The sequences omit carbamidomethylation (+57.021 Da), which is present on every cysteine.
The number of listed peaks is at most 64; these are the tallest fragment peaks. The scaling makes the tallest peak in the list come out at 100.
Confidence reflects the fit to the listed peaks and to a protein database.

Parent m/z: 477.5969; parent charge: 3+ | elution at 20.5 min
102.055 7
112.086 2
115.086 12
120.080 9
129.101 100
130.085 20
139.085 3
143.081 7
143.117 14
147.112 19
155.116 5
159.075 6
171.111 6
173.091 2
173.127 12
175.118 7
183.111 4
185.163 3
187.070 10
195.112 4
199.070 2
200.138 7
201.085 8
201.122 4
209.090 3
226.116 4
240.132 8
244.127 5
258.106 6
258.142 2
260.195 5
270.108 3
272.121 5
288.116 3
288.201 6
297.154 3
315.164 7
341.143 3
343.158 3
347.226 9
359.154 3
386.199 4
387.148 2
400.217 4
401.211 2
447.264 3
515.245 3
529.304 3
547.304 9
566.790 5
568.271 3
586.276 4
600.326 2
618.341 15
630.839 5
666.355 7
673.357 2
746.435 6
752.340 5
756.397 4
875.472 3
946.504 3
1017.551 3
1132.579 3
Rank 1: VAKDAAEKAAESLK (high)
Modifications: none
Calculated monoisotopic mass: 1429.7777 Da
Explained intensity: 62%
Bonds covered: 12 of 13
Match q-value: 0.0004
Protein match: Large ribosomal subunit protein bL12 (rplL, P41102)
Taxon: Streptomyces coelicolor
Observed mass: 1429.769 Da
Residues whose order the peaks leave open: A10-E11
Matched peaks:
ion	m/z
y_1	147.11
y_2	260.20
y_3	347.23
y_5	547.30
y_6	618.34
y_7	746.44
y_8	875.47
y_9	946.50
y_10	1017.55
y_11	1132.58
y_11++	566.79
y_12++	630.84
y_13++	666.36
b_2	171.11
y_1-H2O	129.10
y_1-NH3	130.09
y_6-H2O	600.33
a_2	143.12
DAA internal	258.11
AES-H2O internal	270.11
AAE internal	272.12
AES internal	288.12
AKD internal	315.16
AAES internal	359.15
AKDA internal	386.20
DAAE internal	387.15
AAEK internal	400.22
E immonium	102.06

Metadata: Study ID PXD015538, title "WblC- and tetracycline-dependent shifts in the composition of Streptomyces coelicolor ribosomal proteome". The biological material was derived from Streptomyces coelicolor A3(2). The sample: strain: A3(2); material: 70S ribosome fraction; genotype: wblC deletion mutant; treatment: tetracycline; dose: 0.25 µg/ml; time: 2 h. The proteins had been digested by trypsin. Recorded with HCD fragmentation (instrument: Q Exactive).